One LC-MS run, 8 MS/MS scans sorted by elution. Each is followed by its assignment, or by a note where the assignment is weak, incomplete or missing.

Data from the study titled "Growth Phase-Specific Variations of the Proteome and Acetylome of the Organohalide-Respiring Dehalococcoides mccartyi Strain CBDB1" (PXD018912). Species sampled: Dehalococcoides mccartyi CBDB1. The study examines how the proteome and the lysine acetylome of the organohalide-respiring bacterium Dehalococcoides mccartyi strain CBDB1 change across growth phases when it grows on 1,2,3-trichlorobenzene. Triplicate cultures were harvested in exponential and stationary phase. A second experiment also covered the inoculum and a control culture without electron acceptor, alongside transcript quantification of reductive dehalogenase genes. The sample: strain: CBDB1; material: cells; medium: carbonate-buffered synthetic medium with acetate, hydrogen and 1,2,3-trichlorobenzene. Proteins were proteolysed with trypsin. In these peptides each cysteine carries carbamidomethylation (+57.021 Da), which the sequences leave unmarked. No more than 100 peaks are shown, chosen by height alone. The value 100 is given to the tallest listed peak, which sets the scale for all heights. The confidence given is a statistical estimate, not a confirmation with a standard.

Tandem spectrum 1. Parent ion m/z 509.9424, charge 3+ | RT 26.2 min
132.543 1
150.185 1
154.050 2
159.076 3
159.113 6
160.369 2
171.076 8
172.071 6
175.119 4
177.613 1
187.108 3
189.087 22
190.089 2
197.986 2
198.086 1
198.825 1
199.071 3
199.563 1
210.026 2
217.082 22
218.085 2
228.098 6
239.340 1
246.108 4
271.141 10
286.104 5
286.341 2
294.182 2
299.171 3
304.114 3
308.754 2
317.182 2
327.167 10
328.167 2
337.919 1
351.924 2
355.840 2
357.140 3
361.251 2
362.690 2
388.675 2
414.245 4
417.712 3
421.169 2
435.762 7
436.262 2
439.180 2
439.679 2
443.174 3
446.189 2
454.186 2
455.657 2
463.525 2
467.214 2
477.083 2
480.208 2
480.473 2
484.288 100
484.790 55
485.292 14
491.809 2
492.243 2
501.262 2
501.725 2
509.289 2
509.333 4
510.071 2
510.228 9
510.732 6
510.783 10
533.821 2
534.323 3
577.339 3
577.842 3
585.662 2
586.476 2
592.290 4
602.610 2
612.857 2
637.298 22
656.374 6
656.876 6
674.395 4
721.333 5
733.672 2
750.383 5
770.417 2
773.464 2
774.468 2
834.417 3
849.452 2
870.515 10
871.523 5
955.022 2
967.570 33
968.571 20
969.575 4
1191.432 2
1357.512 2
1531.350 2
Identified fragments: internal-SA 159.076 | internal-SV-CO 159.113 | y1 175.119 | internal-SV 187.108 | a2 189.087 | a2 iso1 190.089 | b2-H2O 199.071 | b2 217.082 | b2 iso1 218.085 | internal-SAS-H2O 228.098 | internal-SAS 246.108 | b3-H2O 286.104 | internal-VPP 294.182 | internal-VAQ 299.171 | b3 304.114 | b4-H2O 357.140 | y8^2+ 435.762 | y8^2+ iso1 436.262 | y9^2+ 484.288 | y9^2+ iso1 484.790 | y9^2+ iso2 485.292 | y10^2+ 533.821 | y11^2+ 577.339 | y11^2+ iso1 577.842 | y12^2+ 612.857 | y13^2+ 656.374 | y13^2+ iso1 656.876 | y6 674.395 | y7 773.464 | y7 iso1 774.468 | y8 870.515 | y8 iso1 871.523 | y9 967.570 | y9 iso1 968.571 | y9 iso2 969.575
Rank 1: SESASVPPVAQTAKR
Confidence: near certain
Modifications: none
Molecular formula: C64H110N20O23
Explained intensity: 65%
Organism: Dehalococcoides mccartyi

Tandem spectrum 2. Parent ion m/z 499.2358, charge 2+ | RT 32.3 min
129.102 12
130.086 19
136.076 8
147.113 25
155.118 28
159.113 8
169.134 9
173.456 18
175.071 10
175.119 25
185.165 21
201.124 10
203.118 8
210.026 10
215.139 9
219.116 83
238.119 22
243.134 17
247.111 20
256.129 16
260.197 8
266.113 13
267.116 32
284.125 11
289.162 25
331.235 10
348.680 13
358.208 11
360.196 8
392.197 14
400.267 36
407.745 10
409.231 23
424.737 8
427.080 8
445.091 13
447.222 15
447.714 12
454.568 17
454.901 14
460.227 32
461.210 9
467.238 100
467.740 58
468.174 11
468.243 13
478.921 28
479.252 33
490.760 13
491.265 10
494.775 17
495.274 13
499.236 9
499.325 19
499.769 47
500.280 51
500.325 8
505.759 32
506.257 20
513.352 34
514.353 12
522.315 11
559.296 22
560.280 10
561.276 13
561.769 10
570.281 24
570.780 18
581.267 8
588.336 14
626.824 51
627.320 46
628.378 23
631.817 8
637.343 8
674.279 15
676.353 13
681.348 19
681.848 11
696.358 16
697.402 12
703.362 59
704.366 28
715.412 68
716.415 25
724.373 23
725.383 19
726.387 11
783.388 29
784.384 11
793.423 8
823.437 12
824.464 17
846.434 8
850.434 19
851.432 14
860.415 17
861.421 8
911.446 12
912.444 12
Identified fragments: y1-H2O 129.102 | y1-NH3 130.086 | y1 147.113 | y2 260.197 | a2 267.116 | y3 331.235 | parent-CH4SO^2+ 467.238 | parent-CH4SO^2+ iso1 467.740 | parent-CH4SO^2+ iso2 468.243 | parent^2+ 499.236 | y5 588.336 | b6-CH4SO 674.279 | y6 703.362 | y6 iso1 704.366 | y7 850.434 | y7 iso1 851.432
Rank 1: M[+15.9949]FDEQAIK
Confidence: very likely
Modifications: oxidation on M1
Molecular formula: C43H68N10O15S
Explained intensity: 22%
Organism: Dehalococcoides mccartyi

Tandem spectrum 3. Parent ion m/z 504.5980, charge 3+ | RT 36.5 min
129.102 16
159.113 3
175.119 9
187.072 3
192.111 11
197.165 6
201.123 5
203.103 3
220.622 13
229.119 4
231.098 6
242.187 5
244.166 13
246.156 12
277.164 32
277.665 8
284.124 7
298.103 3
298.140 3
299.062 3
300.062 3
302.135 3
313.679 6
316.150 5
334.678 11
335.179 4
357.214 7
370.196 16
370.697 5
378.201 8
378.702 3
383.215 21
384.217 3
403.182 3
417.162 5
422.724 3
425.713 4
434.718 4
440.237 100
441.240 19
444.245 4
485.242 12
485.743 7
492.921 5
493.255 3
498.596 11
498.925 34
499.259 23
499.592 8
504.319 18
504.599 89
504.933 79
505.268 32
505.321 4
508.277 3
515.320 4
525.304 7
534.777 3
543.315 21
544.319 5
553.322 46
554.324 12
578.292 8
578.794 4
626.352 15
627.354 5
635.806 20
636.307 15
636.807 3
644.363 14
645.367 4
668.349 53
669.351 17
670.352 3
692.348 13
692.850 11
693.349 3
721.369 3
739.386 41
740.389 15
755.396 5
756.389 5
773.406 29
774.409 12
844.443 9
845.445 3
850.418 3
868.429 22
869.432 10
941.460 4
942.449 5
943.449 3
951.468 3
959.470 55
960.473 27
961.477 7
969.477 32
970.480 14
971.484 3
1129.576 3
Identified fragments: y1 175.119 | internal-AD 187.072 | y3^2+ 192.111 | internal-VT 201.123 | internal-TE-CO 203.103 | y4^2+ 220.622 | internal-LD 229.119 | internal-TE 231.098 | b2 242.187 | y2 246.156 | y5^2+ 277.164 | y5^2+ iso1 277.665 | internal-DSV-H2O 284.124 | internal-LDS-H2O 298.140 | internal-DSV 302.135 | b6-H2O^2+ 313.679 | internal-LDS 316.150 | y6^2+ 334.678 | y6^2+ iso1 335.179 | b3 357.214 | y7^2+ 370.196 | y7^2+ iso1 370.697 | b7-H2O^2+ 378.201 | b7-H2O^2+ iso1 378.702 | y3 383.215 | y3 iso1 384.217 | internal-DSVT 403.182 | internal-TEAD 417.162 | b8^2+ 422.724 | y8-H2O^2+ 425.713 | y8^2+ 434.718 | y4 440.237 | y4 iso1 441.240 | b4 444.245 | y9^2+ 485.242 | y9^2+ iso1 485.743 | parent-H2O^3+ 498.596 | parent-NH3^3+ 498.925 | parent-NH3^3+ iso1 499.259 | parent-NH3^3+ iso2 499.592 | parent^3+ 504.599 | parent^3+ iso1 504.933 | parent^3+ iso2 505.268 | a5 515.320 | b5-H2O 525.304 | y10^2+ 534.777 | b5 543.315 | b5 iso1 544.319 | y5 553.322 | y5 iso1 554.324 | y11^2+ 578.292 | y11^2+ iso1 578.794 | b6-H2O 626.352 | b6-H2O iso1 627.354 | y12^2+ 635.806 | y12^2+ iso1 636.307 | y12^2+ iso2 636.807 | b6 644.363 | b6 iso1 645.367 | y6 668.349 | y6 iso1 669.351 | y6 iso2 670.352 | y13^2+ 692.348 | y13^2+ iso1 692.850 | y13^2+ iso2 693.349 | y7-H2O 721.369 | y7 739.386 | y7 iso1 740.389 | b7-H2O 755.396 | b7 773.406 | b7 iso1 774.409 | b8 844.443 | b8 iso1 845.445 | y8-H2O 850.418 | y8 868.429 | y8 iso1 869.432 | b9-H2O 941.460 | b9-NH3 942.449 | b9-NH3 iso1 943.449 | y9-H2O 951.468 | b9 959.470 | b9 iso1 960.473 | b9 iso2 961.477 | y9 969.477 | y9 iso1 970.480 | y9 iso2 971.484 | b11 1129.576
Rank 1: KLDSVTEADLGHAR
Confidence: near certain
Modifications: none
Molecular formula: C63H106N20O23
Explained intensity: 94%
Organism: Dehalococcoides mccartyi

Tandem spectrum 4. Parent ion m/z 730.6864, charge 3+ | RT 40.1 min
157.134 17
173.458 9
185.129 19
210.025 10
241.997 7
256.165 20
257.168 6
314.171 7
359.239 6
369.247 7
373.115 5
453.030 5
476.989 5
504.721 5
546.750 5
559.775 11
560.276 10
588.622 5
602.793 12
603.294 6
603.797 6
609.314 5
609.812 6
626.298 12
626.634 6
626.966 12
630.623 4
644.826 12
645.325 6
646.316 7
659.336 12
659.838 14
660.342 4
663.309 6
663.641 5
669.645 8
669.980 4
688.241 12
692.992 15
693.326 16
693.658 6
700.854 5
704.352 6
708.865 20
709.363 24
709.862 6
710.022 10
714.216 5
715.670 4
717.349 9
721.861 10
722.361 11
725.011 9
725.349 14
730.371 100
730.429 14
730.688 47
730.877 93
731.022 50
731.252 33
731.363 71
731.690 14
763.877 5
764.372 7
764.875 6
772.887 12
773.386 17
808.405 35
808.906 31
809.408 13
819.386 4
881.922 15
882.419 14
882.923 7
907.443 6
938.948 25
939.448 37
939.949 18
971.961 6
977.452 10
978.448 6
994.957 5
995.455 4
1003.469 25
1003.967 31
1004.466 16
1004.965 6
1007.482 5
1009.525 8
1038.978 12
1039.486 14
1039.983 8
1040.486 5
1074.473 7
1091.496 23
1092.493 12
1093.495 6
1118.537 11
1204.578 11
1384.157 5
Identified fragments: a2 157.134 | b2 185.129 | b3 314.171 | y3 359.239 | y11^2+ 559.775 | y11^2+ iso1 560.276 | y12^2+ 609.314 | y12^2+ iso1 609.812 | y18^3+ 626.298 | y18^3+ iso1 626.634 | y18^3+ iso2 626.966 | y13^2+ 644.826 | y13^2+ iso1 645.325 | y6 646.316 | y20^3+ 692.992 | y20^3+ iso1 693.326 | y20^3+ iso2 693.658 | y14^2+ 708.865 | y14^2+ iso1 709.363 | y14^2+ iso2 709.862 | y7 717.349 | parent-NH3^3+ 725.011 | parent-NH3^3+ iso1 725.349 | parent^3+ 730.688 | parent^3+ iso1 731.022 | parent^3+ iso2 731.363 | b15-H2O^2+ 763.877 | b15-NH3^2+ 764.372 | b15-NH3^2+ iso1 764.875 | b15^2+ 772.887 | b15^2+ iso1 773.386 | y16^2+ 808.405 | y16^2+ iso1 808.906 | y16^2+ iso2 809.408 | y17^2+ 881.922 | y17^2+ iso1 882.419 | y17^2+ iso2 882.923 | y18^2+ 938.948 | y18^2+ iso1 939.448 | y18^2+ iso2 939.949 | y19-NH3^2+ 994.957 | y19-NH3^2+ iso1 995.455 | y19^2+ 1003.469 | y19^2+ iso1 1003.967 | y19^2+ iso2 1004.466 | y19^2+ iso3 1004.965 | y20^2+ 1038.978 | y20^2+ iso1 1039.486 | y20^2+ iso2 1039.983 | y20^2+ iso3 1040.486 | y11 1118.537
Rank 1: IAENM[+15.9949]AQQAVSADKAGDDAIR
Confidence: near certain
Modifications: oxidation on M5
Molecular formula: C88H148N28O35S
Explained intensity: 57%
Organism: Dehalococcoides mccartyi

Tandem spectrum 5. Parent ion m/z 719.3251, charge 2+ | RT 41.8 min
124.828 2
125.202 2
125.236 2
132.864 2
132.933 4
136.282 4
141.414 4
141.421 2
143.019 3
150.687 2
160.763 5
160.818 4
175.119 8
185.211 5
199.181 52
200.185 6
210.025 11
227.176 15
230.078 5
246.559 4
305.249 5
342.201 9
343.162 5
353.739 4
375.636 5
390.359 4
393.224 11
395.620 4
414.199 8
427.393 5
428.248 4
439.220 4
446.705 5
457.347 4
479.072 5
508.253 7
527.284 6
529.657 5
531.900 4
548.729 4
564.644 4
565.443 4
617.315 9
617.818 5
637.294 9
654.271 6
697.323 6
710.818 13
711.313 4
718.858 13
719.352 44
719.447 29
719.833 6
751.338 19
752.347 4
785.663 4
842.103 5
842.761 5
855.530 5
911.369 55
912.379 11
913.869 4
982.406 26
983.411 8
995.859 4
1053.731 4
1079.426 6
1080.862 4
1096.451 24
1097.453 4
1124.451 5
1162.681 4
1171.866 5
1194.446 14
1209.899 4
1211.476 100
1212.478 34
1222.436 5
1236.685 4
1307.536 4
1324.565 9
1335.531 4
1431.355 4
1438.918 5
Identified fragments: y1 175.119 | a2 199.181 | a2 iso1 200.185 | b2 227.176 | internal-DN 230.078 | b3 342.201 | internal-IDN 343.162 | y3 393.224 | internal-IDNA 414.199 | b4-NH3 439.220 | y4 508.253 | b5 527.284 | y9^2+ 548.729 | y5 637.294 | y11-NH3^2+ 654.271 | parent-NH3^2+ 710.818 | y6 751.338 | y6 iso1 752.347 | y7 911.369 | y7 iso1 912.379 | y8 982.406 | y8 iso1 983.411 | y9-NH3 1079.426 | y9 1096.451 | y9 iso1 1097.453 | y10-NH3 1194.446 | y10 1211.476 | y10 iso1 1212.478 | y11-NH3 1307.536 | y11 1324.565
Rank 1: IIDNACNEDFAR
Confidence: near certain
Modifications: only the fixed ones
Molecular formula: C59H92N18O22S
Explained intensity: 61%
Organism: Dehalococcoides mccartyi

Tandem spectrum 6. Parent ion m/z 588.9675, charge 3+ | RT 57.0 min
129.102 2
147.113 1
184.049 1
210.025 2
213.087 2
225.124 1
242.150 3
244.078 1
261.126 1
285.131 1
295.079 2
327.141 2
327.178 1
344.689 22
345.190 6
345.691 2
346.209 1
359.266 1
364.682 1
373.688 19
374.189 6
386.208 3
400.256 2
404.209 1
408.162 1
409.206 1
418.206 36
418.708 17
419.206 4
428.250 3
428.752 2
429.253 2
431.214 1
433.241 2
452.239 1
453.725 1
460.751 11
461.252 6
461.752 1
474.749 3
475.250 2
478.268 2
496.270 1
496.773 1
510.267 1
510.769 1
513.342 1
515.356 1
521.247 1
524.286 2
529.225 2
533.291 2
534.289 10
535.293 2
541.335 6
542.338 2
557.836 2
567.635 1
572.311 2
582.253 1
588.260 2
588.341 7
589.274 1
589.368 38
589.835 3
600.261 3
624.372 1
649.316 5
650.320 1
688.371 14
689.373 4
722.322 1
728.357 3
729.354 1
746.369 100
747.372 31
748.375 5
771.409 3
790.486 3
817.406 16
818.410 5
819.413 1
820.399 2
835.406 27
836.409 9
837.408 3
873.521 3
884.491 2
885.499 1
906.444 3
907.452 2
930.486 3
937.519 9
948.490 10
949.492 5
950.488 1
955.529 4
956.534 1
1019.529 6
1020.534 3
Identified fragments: y1-H2O 129.102 | y1 147.113 | internal-PD 213.087 | internal-IM[+15.9949] 261.126 | internal-M[+15.9949]M[+15.9949] 295.079 | b6^2+ 344.689 | b6^2+ iso1 345.190 | b6^2+ iso2 345.691 | y3 346.209 | y7-H2O^2+ 364.682 | y7^2+ 373.688 | y7^2+ iso1 374.189 | a4 400.256 | internal-IM[+15.9949]M[+15.9949] 408.162 | y8^2+ 409.206 | b7^2+ 418.206 | b7^2+ iso1 418.708 | b7^2+ iso2 419.206 | b4 428.250 | b4 iso1 429.253 | y4 433.241 | b8^2+ 474.749 | b8^2+ iso1 475.250 | b9^2+ 510.267 | b9^2+ iso1 510.769 | a5 513.342 | internal-IIM[+15.9949]M[+15.9949] 521.247 | internal-PDTSQ 529.225 | y5 534.289 | y5 iso1 535.293 | b5 541.335 | b5 iso1 542.338 | parent-CH4SO^3+ 567.635 | internal-PDTSQA 600.261 | b6-CH4SO 624.372 | y6 649.316 | y6 iso1 650.320 | b6 688.371 | b6 iso1 689.373 | y7-H2O 728.357 | y7-H2O iso1 729.354 | y7 746.369 | y7 iso1 747.372 | y7 iso2 748.375 | b7-CH4SO 771.409 | y8 817.406 | y8 iso1 818.410 | y8 iso2 819.413 | b7 835.406 | b7 iso1 836.409 | b7 iso2 837.408 | b8-CH4SO 884.491 | b8-CH4SO iso1 885.499 | y9 930.486 | b8 948.490 | b8 iso1 949.492 | b8 iso2 950.488 | b9-CH4SO 955.529 | b9-CH4SO iso1 956.534 | b9 1019.529 | b9 iso1 1020.534
Rank 1: KADIIM[+15.9949]M[+15.9949]LAPDTSQAK
Confidence: toss-up
Alternative assignments: KADLIM[+15.9949]M[+15.9949]LAPDTSQAK - toss-up
The I/L forms fit the peaks equally well.
Probably co-isolated: IQM[+15.9949]FQGVVLK (2+, m/z 589.83): b2 242.150 | y3 359.266 | y5 515.356 | y7 790.486 | b7 820.399 | y8 937.519

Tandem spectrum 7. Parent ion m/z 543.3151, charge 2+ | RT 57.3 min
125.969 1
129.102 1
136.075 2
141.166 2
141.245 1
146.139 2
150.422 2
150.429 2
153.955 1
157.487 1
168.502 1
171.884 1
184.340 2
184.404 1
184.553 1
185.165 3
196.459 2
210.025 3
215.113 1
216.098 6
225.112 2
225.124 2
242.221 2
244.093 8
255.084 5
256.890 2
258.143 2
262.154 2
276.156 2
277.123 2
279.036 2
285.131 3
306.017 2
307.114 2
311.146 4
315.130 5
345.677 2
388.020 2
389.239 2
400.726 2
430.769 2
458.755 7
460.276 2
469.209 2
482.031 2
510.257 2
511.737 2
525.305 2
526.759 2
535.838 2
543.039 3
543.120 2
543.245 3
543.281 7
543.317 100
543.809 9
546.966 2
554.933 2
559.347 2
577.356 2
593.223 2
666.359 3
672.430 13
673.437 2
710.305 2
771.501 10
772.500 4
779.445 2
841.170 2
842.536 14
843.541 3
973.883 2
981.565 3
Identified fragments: y1-H2O 129.102 | a2 216.098 | b2 244.093 | y2-H2O 258.143 | y2 276.156 | b3 315.130 | y3 389.239 | y4 460.276 | b5-NH3 510.257 | parent^2+ 543.317 | y5 559.347 | y6 672.430 | y6 iso1 673.437 | y7 771.501 | y7 iso1 772.500 | y8 842.536 | y8 iso1 843.541
Rank 1: NEAVLVALEK
Confidence: near certain
Modifications: none
Molecular formula: C48H84N12O16
Explained intensity: 58%
Organism: Dehalococcoides mccartyi

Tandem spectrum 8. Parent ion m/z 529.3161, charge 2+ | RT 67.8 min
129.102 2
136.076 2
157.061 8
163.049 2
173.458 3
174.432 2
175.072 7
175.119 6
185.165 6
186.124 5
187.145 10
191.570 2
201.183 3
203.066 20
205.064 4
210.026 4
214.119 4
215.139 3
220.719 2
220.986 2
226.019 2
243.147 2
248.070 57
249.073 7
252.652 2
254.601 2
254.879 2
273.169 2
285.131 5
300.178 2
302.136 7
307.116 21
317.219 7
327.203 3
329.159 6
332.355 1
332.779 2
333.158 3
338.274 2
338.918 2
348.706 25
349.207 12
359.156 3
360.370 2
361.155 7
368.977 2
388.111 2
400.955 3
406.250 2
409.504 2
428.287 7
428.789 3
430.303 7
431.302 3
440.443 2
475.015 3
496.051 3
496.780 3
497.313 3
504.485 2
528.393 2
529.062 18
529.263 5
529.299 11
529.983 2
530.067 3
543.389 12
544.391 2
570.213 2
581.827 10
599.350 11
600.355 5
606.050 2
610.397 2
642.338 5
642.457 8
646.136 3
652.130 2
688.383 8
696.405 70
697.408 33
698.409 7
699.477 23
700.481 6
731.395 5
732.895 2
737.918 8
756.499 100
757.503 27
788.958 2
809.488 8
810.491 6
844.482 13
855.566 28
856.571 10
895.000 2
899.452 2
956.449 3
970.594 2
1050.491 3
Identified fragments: y1-H2O 129.102 | a2 175.072 | b2 203.066 | internal-VGG 214.119 | b3 302.136 | y3 317.219 | internal-GGVI 327.203 | b4 359.156 | y9^2+ 428.287 | y9^2+ iso1 428.789 | y4 430.303 | y4 iso1 431.302 | y5 543.389 | y5 iso1 544.391 | y6 642.457 | y7 699.477 | y7 iso1 700.481 | y8 756.499 | y8 iso1 757.503 | y9 855.566 | y9 iso1 856.571 | y10 970.594
Rank 1: SDVGGVILGLK
Confidence: near certain
Modifications: none
Molecular formula: C47H84N12O15
Explained intensity: 36%
Organism: Dehalococcoides mccartyi